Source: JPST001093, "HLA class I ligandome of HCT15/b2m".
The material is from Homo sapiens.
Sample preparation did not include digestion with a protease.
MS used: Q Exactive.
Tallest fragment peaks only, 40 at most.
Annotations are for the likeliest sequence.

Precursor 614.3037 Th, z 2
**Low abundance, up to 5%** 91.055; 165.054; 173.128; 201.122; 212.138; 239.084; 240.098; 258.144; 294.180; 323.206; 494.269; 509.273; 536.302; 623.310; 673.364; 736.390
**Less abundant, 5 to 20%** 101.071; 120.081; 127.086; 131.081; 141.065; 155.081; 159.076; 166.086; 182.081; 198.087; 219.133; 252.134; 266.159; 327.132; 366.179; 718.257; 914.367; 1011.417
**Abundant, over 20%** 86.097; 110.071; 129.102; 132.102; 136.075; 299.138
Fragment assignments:
166.086	y1
536.302	y4
673.364	y5
327.132	b2
299.138	a2
258.144	int. KE
266.159	int. HK
366.179	int. EVH
494.269	int. EVHK
86.097	imm. L/I
110.071	imm. H
120.081	imm. F
136.075	imm. Y
ID: YYEVHKELF
Estimated probability: 55%